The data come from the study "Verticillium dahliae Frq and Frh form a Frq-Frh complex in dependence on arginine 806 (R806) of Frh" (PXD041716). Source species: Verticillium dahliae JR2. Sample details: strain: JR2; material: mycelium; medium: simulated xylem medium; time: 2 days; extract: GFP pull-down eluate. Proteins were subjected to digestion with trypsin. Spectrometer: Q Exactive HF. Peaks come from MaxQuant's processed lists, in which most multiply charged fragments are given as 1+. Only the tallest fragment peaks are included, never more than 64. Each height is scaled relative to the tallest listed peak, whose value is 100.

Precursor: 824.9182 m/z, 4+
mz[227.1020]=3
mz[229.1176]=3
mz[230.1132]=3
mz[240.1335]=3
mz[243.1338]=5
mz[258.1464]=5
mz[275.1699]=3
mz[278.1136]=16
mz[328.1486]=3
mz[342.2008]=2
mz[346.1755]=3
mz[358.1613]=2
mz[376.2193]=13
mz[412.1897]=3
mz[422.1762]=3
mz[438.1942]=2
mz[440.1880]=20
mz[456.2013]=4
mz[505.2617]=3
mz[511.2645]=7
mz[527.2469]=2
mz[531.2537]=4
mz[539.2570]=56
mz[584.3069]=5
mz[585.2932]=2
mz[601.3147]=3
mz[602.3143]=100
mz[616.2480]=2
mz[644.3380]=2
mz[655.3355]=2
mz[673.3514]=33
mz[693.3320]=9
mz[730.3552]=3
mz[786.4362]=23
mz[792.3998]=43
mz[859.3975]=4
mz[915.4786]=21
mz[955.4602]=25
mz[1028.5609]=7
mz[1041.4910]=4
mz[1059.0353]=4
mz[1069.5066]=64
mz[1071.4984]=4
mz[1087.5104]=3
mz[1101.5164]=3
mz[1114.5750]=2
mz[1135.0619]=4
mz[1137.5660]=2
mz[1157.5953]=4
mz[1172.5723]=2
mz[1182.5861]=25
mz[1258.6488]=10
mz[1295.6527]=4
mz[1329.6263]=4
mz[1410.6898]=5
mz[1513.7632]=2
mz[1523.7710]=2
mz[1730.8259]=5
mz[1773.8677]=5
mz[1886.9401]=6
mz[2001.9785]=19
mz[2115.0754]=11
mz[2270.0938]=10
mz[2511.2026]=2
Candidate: [Carbamidomethyl]-ASSHVPGVYNILDLEEEKTEIELAPETQK
Assignment confidence: 0.70
Alternative assignments: ASSH[Carbamidomethyl]VPGVYNILDLEEEKTEIELAPETQK 0.05
Peak labels (top candidate):
mz[227.1020]=3 "internal PE"
mz[229.1176]=3 "internal LD"
mz[230.1132]=3 "internal TQ"
mz[240.1335]=3 "unassigned"
mz[243.1338]=5 "internal LE"
mz[258.1464]=5 "y2-NH3"
mz[275.1699]=3 "y2"
mz[278.1136]=16 "internal YN"
mz[328.1486]=3 "internal PET"
mz[342.2008]=2 "internal ILD"
mz[346.1755]=3 "unassigned"
mz[358.1613]=2 "internal DLE"
mz[376.2193]=13 "y3"
mz[412.1897]=3 "a4"
mz[422.1762]=3 "b4-H2O"
mz[438.1942]=2 "unassigned"
mz[440.1880]=20 "b4"
mz[456.2013]=4 "unassigned"
mz[505.2617]=3 "y4"
mz[511.2645]=7 "a5"
mz[527.2469]=2 "unassigned"
mz[531.2537]=4 "internal PGVYN"
mz[539.2570]=56 "b5"
mz[584.3069]=5 "y5-H2O"
mz[585.2932]=2 "y5-NH3"
mz[601.3147]=3 "unassigned"
mz[602.3143]=100 "y5"
mz[616.2480]=2 "unassigned"
mz[644.3380]=2 "internal PGVYNI"
mz[655.3355]=2 "y6-H2O"
mz[673.3514]=33 "y6"
mz[693.3320]=9 "b7"
mz[730.3552]=3 "unassigned"
mz[786.4362]=23 "y7"
mz[792.3998]=43 "b8"
mz[859.3975]=4 "unassigned"
mz[915.4786]=21 "y8"
mz[955.4602]=25 "b9"
mz[1028.5609]=7 "y9"
mz[1041.4910]=4 "unassigned"
mz[1059.0353]=4 "unassigned"
mz[1069.5066]=64 "b10"
mz[1071.4984]=4 "unassigned"
mz[1087.5104]=3 "unassigned"
mz[1101.5164]=3 "unassigned"
mz[1114.5750]=2 "y19++"
mz[1135.0619]=4 "b20++"
mz[1137.5660]=2 "unassigned"
mz[1157.5953]=4 "y10"
mz[1172.5723]=2 "unassigned"
mz[1182.5861]=25 "b11"
mz[1258.6488]=10 "y11"
mz[1295.6527]=4 "b12"
mz[1329.6263]=4 "unassigned"
mz[1410.6898]=5 "b13"
mz[1513.7632]=2 "unassigned"
mz[1523.7710]=2 "b14"
mz[1730.8259]=5 "unassigned"
mz[1773.8677]=5 "y15"
mz[1886.9401]=6 "y16"
mz[2001.9785]=19 "y17"
mz[2115.0754]=11 "y18"
mz[2270.0938]=10 "unassigned"
mz[2511.2026]=2 "b22"